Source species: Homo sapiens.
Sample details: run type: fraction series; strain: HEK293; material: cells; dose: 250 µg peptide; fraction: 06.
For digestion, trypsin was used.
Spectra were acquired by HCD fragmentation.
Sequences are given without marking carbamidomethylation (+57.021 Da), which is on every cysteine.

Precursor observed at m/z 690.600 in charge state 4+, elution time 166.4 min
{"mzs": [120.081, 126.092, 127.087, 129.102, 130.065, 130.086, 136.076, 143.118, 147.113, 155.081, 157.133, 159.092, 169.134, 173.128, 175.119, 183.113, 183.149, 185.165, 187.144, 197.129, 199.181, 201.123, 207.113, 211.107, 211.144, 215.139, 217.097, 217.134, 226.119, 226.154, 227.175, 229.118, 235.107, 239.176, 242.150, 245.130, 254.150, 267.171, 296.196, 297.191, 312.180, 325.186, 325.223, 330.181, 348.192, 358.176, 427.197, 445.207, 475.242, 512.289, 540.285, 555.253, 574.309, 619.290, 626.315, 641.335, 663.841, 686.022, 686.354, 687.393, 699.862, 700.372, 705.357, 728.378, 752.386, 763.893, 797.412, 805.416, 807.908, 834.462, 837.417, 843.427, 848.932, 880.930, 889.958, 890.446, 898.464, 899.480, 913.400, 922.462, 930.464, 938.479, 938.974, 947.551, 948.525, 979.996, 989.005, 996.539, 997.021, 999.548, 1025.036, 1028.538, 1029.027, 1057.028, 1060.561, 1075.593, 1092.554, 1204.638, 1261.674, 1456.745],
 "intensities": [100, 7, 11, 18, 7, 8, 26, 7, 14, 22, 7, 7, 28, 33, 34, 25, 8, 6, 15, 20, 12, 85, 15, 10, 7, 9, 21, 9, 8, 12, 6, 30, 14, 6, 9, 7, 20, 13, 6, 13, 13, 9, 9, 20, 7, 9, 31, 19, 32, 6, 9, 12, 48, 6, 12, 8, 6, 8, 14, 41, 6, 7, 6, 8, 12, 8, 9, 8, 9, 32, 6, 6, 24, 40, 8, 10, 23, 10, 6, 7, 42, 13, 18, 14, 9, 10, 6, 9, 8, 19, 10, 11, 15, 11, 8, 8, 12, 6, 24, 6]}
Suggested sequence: EVFSLAGPVVSM(+15.99)AGHGEQLFIVYHR
Match confidence: confident
Alternative assignments: nothing close
Formula: C126H191N33O35S; Calculated monoisotopic mass: 2758.3901 Da; Explained intensity: 64%; Bond coverage: 21 of 24; Protein match: WD repeat and HMG-box DNA-binding protein 1 (WDHD1, O75717); Protein positions: 565-589; Order taken from the database: E1-V2, F3-L5
Peak identities: 175.119 [y1+ +R], 312.180 [y2+ +H], 475.242 [y3+ +Y], 574.309 [y4+ +V], 687.393 [y5+ +I], 834.462 [y6+ +F], 947.551 [y7+ +L], 1075.593 [y8+ +Q], 1204.638 [y9+ +E], 1261.674 [y10+ +G], 699.862 [y11++ +H], 728.378 [y12++ +G], 763.893 [y13++ +A], 837.417 [y14++ +M(+15.99)], 880.930 [y15++ +S], 930.464 [y16++ +V], 979.996 [y17++ +V], 1028.538 [y18++ +P], 686.022 [y18+++], 1057.028 [y19++ +G], 1092.554 [y20++ +A], 229.118 [b2+ +EV], 999.548 [b10+], 805.416 [y14-CH4SO++], 848.932 [y15-CH4SO++], 898.464 [y16-CH4SO++], 1025.036 [y19-CH4SO++], 1060.561 [y20-CH4SO++], 211.107 [b2-H2O+], 358.176 [b3-H2O+], 445.207 [b4-H2O+], 201.123 [a2+], 348.192 [a3+], 686.354 [p-NH3++++], 127.087 [int(GP-CO)], 155.081 [int(GP)], 169.134 [int(PV-CO)], 197.129 [int(PV)], 207.113 [int(FS-CO)], 217.097 [int(FS-H2O)], 226.119 [int(AGP)], 235.107 [int(FS)], 242.150 [int(QL)], 254.150 [int(GPV)], 296.196 [int(PVV)], 325.186 [int(AGPV)], 120.081 [F immonium], 136.076 [Y immonium]